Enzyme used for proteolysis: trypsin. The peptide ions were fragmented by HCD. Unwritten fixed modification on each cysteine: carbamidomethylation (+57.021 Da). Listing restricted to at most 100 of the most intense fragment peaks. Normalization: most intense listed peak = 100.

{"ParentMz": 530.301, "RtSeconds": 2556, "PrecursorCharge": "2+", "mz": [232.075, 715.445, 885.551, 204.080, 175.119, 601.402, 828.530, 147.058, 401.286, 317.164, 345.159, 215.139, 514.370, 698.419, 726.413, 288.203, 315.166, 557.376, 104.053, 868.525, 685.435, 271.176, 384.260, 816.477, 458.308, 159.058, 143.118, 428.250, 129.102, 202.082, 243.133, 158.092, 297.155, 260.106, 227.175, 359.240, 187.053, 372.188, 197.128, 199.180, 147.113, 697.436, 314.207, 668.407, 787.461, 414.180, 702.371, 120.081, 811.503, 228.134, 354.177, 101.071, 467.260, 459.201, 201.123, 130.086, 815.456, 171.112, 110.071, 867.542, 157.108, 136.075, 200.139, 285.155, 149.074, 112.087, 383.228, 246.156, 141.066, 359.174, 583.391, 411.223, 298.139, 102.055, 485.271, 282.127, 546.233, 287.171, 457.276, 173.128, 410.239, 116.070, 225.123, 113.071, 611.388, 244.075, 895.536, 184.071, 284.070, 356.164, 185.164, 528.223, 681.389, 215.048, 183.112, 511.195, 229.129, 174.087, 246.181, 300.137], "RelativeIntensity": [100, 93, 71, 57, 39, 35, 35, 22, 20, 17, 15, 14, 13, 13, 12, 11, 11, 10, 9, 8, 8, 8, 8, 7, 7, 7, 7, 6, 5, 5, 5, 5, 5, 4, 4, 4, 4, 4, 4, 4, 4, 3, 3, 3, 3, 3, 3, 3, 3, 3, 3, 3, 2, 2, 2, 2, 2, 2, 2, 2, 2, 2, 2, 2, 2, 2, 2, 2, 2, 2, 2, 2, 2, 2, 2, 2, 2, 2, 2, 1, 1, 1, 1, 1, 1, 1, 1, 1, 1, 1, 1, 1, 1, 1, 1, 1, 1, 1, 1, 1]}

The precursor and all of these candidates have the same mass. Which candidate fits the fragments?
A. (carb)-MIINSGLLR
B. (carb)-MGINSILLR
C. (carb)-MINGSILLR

Best fit: B
Matched ions (b and y): 5 for A, 12 for B and 8 for C.

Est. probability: 0.99
Ions assigned:
mz,ion
104.053,immonium M
112.087,immonium R-NH3
143.118,int. GI-CO
147.058,a1
157.108,y1-H2O
158.092,y1-NH3
171.112,int. GI
173.128,int. SI-CO
174.087,int. NS-CO
175.119,y1
183.112,int. SI-H2O
184.071,int. NS-H2O
199.180,int. IL-CO
200.139,int. IN-CO
201.123,int. SI
202.082,int. NS
204.080,a2
227.175,int. IL
228.134,int. IN
232.075,b2
271.176,y2-NH3
285.155,int. GIN
288.203,y2
297.155,int. INS-H2O
314.207,int. SIL
315.166,int. INS
317.164,a3
345.159,b3
372.188,int. GINS
384.260,y3-NH3
401.286,y3
428.250,int. INSI
459.201,b4
514.370,y4
528.223,b5-H2O
546.233,b5
583.391,y5-H2O
601.402,y5
697.436,y6-H2O
698.419,y6-NH3
715.445,y6
811.503,y7-NH3
828.530,y7
867.542,y8-H2O
868.525,y8-NH3
885.551,y8